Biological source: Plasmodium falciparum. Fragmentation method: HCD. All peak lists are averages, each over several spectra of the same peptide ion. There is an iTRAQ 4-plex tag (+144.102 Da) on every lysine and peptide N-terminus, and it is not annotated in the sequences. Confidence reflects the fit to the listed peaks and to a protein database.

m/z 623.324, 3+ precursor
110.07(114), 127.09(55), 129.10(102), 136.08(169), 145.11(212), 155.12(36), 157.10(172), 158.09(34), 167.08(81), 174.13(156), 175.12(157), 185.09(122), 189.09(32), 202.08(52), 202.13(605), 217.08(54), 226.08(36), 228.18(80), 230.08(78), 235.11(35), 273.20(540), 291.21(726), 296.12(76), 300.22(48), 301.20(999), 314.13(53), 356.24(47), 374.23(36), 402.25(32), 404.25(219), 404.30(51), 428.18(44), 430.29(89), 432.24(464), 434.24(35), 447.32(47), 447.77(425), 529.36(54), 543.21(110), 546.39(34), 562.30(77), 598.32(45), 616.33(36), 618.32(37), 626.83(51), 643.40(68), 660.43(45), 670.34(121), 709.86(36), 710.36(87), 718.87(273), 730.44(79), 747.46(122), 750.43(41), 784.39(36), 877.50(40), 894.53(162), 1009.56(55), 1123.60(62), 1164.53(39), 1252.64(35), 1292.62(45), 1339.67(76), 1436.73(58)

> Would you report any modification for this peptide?
No modifications to list.

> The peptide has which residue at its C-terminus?
K, that is, lysine.

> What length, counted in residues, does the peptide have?
Number of residues: 14.

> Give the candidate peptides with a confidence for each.
GVMPSENDFSNVRK (near certain, 99%)

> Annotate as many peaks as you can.
301.20 → b2
291.21 → y1
202.13 → b1
273.20 → a2
432.24 → b3
447.77 → y6^2
718.87 → y11^2
404.25 → a3
145.11 → cleaved tag
157.10 → int(PS-CO)
894.53 → y6
174.13 → a1
185.09 → int(PS)
747.46 → y5
670.34 → y10^2
543.21 → int(PSEND)
430.29 → y2-NH3
710.36 → y11-NH3^2
167.08 → int(PS-H2O)
730.44 → y5-NH3
230.08 → int(ND)
562.30 → y8^2
296.12 → int(PSE-H2O)
1339.67 → y10
643.40 → y4-NH3
1123.60 → y8
1436.73 → y11
1009.56 → y7
217.08 → int(SE)
529.36 → y3-NH3
314.13 → int(PSE)
202.08 → int(SN)
626.83 → y9^2
447.32 → y2
660.43 → y4
598.32 → b5-H2O
428.18 → int(PSEN)
877.50 → y6-NH3
784.39 → y12^2
374.23 → y5^2
709.86 → y11-H2O^2
616.33 → b5
235.11 → int(FS)
1252.64 → y9
546.39 → y3
189.09 → int(SE-CO)

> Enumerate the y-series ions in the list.
y1, y2, y3, y4, y5, y6, y7, y8, y9, y10, y11 and y12.

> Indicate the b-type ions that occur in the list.
b1, b2, b3 and b5.

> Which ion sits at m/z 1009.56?
The annotation at m/z 1009.56 is y7, which stands for the last 7 residues (DFSNVRK), charge 1+.